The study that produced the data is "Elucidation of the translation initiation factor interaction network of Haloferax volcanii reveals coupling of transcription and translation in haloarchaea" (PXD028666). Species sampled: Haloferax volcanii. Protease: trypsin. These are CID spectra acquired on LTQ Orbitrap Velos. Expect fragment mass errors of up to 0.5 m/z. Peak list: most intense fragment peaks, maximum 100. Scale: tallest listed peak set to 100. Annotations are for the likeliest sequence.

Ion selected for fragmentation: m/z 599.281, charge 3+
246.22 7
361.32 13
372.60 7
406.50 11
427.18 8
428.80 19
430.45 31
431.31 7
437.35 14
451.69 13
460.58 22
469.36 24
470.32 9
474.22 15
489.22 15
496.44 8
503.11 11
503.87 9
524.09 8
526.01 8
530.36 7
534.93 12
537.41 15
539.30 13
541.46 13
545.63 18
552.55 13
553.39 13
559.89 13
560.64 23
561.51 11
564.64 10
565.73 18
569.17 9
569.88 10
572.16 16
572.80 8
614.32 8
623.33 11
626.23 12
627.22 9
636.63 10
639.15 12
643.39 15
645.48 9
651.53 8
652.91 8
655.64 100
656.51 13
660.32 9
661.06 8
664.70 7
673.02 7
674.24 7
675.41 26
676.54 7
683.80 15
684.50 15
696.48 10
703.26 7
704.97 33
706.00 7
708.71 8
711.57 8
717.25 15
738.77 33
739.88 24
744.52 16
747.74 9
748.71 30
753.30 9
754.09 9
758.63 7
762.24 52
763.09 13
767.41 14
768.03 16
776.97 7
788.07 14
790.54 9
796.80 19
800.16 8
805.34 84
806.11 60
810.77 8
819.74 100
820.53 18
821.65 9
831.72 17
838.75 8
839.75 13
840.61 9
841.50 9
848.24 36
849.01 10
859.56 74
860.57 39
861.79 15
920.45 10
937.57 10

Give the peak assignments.
430.45  y9++
469.36  b8++ or b5-H2O+
489.22  y5+
643.39  b6+
655.64  y12++
675.41  y7+
676.54  y7+ M+1
704.97  y13++
711.57  b14++
762.24  y14++
790.54  b7+
819.74  y15++
848.24  y16++
859.56  y9+
860.57  y9+ M+1
937.57  b8+

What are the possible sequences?
TGDNVRFM[+15.9949]PSDAGGEVK (prob. 99%)

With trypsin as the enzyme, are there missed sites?
1 (after R6).